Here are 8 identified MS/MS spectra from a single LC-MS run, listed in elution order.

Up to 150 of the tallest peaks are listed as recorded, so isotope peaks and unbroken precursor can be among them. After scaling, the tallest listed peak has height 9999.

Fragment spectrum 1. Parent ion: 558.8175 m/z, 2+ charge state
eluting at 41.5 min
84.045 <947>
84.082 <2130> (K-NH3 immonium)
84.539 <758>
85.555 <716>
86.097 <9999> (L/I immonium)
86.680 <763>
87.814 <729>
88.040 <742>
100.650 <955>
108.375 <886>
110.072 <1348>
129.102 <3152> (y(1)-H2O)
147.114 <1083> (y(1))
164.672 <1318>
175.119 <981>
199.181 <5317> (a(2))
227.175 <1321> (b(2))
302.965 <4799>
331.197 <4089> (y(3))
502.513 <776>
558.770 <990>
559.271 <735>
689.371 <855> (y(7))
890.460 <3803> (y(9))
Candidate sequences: {"ILSNSSLAPSK": 0.90}

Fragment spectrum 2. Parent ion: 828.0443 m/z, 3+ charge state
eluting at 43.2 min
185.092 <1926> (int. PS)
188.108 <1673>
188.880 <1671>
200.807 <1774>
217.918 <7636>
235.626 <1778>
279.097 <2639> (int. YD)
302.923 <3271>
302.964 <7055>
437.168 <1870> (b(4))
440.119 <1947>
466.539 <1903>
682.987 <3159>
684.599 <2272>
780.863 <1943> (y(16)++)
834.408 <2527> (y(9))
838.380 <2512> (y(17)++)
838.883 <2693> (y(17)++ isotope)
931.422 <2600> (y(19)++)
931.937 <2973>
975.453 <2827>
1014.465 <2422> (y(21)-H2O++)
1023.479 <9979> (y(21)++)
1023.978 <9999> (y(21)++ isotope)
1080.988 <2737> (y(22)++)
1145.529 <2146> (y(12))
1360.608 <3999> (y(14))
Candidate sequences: {"SAYDPSSVDVTSQHSSGAQSAASSR": 0.90}

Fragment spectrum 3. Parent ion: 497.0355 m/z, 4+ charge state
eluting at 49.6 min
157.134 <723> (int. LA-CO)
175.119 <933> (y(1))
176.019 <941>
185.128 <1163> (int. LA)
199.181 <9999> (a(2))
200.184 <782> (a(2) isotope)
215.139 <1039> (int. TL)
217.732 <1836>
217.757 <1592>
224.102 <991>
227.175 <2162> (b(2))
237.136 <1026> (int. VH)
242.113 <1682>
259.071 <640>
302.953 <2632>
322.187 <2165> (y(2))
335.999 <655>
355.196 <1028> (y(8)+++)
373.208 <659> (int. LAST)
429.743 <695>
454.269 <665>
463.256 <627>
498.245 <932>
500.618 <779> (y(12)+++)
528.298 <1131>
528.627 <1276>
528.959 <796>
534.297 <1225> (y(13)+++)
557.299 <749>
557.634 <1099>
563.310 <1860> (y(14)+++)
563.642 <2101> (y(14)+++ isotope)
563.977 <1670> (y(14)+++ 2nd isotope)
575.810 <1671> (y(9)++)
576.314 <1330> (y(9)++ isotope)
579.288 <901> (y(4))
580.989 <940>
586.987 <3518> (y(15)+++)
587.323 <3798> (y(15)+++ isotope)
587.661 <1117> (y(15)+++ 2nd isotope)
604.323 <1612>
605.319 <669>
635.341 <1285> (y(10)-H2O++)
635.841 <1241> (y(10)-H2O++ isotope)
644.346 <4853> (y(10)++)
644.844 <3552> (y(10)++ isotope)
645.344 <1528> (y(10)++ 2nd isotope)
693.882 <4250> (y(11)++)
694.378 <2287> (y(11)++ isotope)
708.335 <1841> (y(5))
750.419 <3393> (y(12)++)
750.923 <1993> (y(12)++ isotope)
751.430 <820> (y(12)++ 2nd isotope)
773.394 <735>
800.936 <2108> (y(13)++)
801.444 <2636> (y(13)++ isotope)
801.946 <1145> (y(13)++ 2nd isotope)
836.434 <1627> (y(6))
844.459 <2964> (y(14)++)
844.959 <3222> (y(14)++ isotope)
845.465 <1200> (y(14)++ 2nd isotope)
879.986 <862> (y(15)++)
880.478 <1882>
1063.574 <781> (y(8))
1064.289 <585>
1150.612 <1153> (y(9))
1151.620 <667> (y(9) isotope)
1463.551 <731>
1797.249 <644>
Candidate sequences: {"LLASTLVHSVKKEQEFR": 0.99}

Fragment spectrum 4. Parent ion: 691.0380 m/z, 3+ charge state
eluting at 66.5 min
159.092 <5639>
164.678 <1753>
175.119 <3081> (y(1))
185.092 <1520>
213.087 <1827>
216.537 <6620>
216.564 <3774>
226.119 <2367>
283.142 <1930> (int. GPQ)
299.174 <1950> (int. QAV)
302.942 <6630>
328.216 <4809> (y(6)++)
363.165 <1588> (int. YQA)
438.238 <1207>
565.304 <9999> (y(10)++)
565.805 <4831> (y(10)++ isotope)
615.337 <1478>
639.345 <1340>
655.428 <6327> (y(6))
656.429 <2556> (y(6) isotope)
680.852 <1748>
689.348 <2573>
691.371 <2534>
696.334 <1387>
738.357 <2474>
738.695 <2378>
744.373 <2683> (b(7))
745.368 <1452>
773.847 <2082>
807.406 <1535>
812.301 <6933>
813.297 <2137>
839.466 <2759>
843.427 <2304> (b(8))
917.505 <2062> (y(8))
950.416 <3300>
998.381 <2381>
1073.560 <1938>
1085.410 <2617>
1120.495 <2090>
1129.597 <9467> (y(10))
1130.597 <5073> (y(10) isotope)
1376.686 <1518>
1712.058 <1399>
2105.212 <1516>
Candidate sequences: {"VGPQYQAVVPDFDPAKLAR": 0.90}

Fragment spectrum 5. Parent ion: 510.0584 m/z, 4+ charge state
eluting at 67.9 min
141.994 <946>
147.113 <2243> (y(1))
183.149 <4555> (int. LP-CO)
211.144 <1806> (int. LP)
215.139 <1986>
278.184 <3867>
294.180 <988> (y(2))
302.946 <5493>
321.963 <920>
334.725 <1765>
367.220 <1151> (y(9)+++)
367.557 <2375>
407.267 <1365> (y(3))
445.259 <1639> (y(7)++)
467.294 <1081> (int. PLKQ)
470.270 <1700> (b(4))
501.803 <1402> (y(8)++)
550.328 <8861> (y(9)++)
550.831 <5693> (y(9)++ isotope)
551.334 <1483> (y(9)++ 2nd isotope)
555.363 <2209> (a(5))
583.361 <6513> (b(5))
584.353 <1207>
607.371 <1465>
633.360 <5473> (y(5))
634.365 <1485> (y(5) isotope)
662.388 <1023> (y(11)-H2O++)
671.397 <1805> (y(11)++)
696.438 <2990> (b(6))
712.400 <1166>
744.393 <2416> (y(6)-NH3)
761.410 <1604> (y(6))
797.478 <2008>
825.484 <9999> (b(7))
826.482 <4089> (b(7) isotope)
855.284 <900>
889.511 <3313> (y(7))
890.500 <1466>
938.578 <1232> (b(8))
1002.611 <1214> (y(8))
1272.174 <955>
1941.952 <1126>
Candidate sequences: {"AIREIIELPLKQPELFK": 0.99}

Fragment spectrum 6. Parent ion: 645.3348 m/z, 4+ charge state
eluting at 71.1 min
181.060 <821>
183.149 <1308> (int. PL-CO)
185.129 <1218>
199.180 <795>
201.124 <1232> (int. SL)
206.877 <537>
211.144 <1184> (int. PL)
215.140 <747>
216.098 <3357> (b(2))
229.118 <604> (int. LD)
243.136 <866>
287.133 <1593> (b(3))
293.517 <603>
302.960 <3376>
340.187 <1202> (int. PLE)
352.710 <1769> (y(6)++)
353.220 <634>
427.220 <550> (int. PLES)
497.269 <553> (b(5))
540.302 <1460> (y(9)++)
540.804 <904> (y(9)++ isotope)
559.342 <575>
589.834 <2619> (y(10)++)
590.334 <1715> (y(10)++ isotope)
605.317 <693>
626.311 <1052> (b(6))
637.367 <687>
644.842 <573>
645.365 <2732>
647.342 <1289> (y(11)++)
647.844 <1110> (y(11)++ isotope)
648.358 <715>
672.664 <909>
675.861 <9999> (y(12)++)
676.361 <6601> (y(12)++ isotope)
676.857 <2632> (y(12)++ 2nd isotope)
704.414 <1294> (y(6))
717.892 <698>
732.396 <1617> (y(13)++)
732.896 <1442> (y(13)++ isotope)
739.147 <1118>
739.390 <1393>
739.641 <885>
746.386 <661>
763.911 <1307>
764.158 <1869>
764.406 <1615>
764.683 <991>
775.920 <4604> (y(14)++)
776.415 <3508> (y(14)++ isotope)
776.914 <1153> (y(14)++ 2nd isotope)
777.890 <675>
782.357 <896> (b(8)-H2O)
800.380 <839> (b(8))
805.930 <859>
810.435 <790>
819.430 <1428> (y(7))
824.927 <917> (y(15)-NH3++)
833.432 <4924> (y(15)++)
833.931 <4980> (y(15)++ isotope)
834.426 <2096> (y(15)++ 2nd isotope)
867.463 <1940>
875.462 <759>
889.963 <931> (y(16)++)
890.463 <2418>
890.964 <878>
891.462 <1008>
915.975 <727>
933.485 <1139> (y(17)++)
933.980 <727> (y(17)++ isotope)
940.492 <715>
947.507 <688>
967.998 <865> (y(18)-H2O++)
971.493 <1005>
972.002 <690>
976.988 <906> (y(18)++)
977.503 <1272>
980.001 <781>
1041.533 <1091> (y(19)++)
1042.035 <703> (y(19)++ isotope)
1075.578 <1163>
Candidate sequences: {"SQAPLESSLDSLGDVFLDSGRKTR": 0.99}

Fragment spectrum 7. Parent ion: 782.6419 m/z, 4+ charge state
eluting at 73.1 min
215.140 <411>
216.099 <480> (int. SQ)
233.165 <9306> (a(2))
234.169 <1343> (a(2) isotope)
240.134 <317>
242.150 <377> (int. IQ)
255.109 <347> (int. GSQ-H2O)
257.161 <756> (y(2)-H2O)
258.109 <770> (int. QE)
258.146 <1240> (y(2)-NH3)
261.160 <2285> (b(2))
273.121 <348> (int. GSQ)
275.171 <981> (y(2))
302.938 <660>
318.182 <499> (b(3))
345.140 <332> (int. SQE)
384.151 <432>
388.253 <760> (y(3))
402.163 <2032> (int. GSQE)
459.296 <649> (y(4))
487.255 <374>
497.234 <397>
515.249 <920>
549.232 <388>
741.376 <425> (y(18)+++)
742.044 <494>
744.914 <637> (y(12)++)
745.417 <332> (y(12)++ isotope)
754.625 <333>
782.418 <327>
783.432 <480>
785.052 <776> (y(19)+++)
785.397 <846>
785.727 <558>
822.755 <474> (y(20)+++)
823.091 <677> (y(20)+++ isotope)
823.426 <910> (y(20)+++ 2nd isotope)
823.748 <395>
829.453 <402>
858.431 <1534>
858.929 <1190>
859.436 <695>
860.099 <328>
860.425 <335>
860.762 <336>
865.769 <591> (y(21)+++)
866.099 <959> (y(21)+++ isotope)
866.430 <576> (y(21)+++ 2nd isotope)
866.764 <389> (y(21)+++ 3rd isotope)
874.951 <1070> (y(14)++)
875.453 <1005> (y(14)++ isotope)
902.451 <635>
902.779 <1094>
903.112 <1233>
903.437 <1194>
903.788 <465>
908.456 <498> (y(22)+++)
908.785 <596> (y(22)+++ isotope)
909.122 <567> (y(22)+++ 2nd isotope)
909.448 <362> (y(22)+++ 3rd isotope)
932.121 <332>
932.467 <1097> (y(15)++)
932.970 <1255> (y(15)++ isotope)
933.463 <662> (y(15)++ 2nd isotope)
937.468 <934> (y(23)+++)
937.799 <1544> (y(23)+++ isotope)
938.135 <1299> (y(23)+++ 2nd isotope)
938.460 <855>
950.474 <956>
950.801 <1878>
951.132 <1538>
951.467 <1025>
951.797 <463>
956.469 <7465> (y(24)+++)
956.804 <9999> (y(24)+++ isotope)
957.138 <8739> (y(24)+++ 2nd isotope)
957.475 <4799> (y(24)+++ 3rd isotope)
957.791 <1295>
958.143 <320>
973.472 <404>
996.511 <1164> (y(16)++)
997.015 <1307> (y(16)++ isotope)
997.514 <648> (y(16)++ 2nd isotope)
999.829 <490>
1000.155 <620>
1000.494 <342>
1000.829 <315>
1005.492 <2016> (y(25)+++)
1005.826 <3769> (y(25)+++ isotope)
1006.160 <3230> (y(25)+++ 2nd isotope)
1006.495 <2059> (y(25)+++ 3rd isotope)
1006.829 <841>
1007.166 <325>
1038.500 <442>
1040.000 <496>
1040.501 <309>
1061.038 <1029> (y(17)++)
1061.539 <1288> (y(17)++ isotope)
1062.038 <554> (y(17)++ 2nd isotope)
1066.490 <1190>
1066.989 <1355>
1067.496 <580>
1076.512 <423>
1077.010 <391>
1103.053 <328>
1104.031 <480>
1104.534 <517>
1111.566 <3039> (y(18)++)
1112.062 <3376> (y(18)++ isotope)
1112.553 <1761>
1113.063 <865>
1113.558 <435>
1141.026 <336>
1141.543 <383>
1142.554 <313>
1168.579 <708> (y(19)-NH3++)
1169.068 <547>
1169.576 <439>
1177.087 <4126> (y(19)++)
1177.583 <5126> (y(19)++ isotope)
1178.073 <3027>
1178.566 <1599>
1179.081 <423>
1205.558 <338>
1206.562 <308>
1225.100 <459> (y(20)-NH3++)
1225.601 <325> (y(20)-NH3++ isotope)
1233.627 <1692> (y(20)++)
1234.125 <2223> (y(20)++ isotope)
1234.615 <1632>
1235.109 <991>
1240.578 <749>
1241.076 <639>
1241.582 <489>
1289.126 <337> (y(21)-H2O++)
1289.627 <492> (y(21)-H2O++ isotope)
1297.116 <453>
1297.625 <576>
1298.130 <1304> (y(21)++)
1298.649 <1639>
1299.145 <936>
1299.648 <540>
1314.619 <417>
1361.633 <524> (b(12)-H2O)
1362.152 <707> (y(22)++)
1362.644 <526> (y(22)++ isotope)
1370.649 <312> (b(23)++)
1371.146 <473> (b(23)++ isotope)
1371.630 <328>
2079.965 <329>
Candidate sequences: {"LFGSQEIMTEKDMELFRDIQEQALQK": 0.99}

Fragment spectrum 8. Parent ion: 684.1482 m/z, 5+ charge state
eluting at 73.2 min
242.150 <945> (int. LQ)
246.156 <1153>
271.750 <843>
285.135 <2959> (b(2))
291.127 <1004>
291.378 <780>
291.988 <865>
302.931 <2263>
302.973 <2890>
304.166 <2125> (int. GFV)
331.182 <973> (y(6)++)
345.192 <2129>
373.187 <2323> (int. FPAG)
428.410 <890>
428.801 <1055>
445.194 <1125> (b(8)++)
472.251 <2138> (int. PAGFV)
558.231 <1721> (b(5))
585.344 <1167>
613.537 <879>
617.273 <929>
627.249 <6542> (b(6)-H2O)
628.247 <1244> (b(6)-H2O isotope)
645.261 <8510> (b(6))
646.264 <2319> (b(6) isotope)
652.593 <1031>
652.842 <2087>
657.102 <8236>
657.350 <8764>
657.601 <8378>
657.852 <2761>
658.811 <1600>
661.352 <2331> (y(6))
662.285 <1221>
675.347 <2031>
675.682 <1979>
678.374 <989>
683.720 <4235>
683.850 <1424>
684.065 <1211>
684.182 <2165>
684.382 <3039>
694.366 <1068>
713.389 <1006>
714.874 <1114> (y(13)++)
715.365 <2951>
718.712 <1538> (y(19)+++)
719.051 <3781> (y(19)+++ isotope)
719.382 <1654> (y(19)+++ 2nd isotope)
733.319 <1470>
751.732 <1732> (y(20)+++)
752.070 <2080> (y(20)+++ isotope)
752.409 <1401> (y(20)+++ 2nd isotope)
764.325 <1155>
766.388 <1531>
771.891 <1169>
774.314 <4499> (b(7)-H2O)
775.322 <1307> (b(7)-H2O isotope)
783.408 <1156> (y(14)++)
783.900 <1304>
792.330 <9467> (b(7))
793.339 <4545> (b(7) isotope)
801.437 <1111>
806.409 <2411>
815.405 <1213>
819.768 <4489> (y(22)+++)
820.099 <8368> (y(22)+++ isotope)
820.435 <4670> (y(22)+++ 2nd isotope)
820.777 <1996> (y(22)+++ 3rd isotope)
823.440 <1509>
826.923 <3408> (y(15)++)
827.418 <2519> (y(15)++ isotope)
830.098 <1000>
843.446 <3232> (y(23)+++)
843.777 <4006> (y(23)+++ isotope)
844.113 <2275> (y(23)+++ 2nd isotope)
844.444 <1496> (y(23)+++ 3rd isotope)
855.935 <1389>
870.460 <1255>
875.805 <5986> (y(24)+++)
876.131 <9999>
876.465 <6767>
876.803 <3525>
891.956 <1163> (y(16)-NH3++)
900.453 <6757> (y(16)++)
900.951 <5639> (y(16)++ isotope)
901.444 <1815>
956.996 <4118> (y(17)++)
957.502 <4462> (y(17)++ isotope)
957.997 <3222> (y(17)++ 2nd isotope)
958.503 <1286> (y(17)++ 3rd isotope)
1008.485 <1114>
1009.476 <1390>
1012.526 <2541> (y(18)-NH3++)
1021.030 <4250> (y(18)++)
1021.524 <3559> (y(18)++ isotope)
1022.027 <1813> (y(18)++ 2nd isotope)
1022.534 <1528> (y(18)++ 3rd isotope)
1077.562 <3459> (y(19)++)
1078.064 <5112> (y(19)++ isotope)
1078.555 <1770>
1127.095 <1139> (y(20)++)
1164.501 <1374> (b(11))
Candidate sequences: {"HFTDGSFPAGFVLQLFSHTQLRGPDSKDSPK": 0.99}

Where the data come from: This sample is of Homo sapiens origin. Recorded for this sample: strain: HEK293; material: cells; extract: FLAG immunoprecipitation. Digestion enzyme: trypsin. Which instrument and fragmentation? Q Exactive HF and HCD.